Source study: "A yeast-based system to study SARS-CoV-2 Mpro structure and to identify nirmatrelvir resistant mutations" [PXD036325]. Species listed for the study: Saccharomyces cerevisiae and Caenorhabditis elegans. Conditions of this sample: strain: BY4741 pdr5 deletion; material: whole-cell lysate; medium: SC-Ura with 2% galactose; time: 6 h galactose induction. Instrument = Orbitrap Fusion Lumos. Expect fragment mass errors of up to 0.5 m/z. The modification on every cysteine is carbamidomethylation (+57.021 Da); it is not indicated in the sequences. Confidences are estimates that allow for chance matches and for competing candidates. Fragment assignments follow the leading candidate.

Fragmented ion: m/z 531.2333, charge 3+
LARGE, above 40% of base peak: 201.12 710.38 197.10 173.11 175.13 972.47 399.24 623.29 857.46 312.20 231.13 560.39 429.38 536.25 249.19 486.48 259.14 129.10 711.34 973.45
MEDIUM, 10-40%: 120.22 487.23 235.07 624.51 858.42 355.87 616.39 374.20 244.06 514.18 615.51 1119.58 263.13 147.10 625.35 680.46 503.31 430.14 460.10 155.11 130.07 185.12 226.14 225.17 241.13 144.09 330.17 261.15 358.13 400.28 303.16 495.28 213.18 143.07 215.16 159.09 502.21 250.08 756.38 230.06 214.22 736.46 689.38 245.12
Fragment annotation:
175.13: y1 +R
312.20: y2 +H
399.24: y3 +S
536.25: y4 +H
623.29: y5 +S
710.38: y6 +S
355.87: y6++
857.46: y7 +F
429.38: y7++
972.47: y8 +D
1119.58: y9 +F
560.39: y9++
374.20: y9+++
689.38: y11++ +EE
460.10: y11+++
144.09: b1 +(ac)-T
215.16: b2 +A
680.46: y11-H2O++
197.10: b2-H2O
120.22: immonium F
400.28: y3 isotope
711.34: y6 isotope
858.42: y7 isotope
973.45: y8 isotope
Best candidate: (ac)-TAEEFDFSSHSHR
Probability: 99%
Elemental formula: C68H94N20O25
Theoretical neutral mass: 1590.6699 Da
Precursor mass error: +5.1 ppm
Bond coverage: 11 of 12
Order not shown by the fragments: none